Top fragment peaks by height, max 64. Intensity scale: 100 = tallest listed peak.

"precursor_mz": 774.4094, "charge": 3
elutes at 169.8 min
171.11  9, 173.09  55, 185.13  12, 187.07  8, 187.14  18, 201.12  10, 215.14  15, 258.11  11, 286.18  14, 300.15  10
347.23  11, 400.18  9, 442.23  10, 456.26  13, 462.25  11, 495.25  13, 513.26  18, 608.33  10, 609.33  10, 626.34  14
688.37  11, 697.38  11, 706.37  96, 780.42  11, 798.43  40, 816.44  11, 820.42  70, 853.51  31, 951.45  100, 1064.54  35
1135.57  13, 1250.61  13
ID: TALSGTIATIAADALMNPFDTVK (99%)
Mods: none
Chemical formula: C102H169N25O34S
Theoretical neutral mass: 2320.1984 Da
Precursor mass error: +3.4 ppm
Order not shown by the fragments: T1-A2, S4-T9, I10-A12, T21-K23
Peak identities:
171.11  9 "n/a", 173.09  55 "b2", 185.13  12 "internal AL", 187.07  8 "internal AD", 187.14  18 "internal TI-CO", 201.12  10 "internal LS", 215.14  15 "internal TI", 258.11  11 "internal AAD", 286.18  14 "b3", 300.15  10 "internal DAL"
347.23  11 "y3", 400.18  9 "n/a", 442.23  10 "n/a", 456.26  13 "n/a", 462.25  11 "y4", 495.25  13 "n/a", 513.26  18 "b6-H2O", 608.33  10 "n/a", 609.33  10 "y5", 626.34  14 "b7-H2O"
688.37  11 "y6-H2O", 697.38  11 "b8-H2O", 706.37  96 "y6", 780.42  11 "n/a", 798.43  40 "b9-H2O", 816.44  11 "b9", 820.42  70 "y7", 853.51  31 "n/a", 951.45  100 "y8", 1064.54  35 "y9"
1135.57  13 "y10", 1250.61  13 "y11"

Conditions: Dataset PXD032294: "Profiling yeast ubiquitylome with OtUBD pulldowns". Organism of origin: Saccharomyces cerevisiae. Conditions of this sample: material: whole cell lysate, affinity pulldown eluate; medium: YPD; time: mid-exponential phase. Enzymatic digestion was performed using trypsin. Instrument of acquisition: Q Exactive.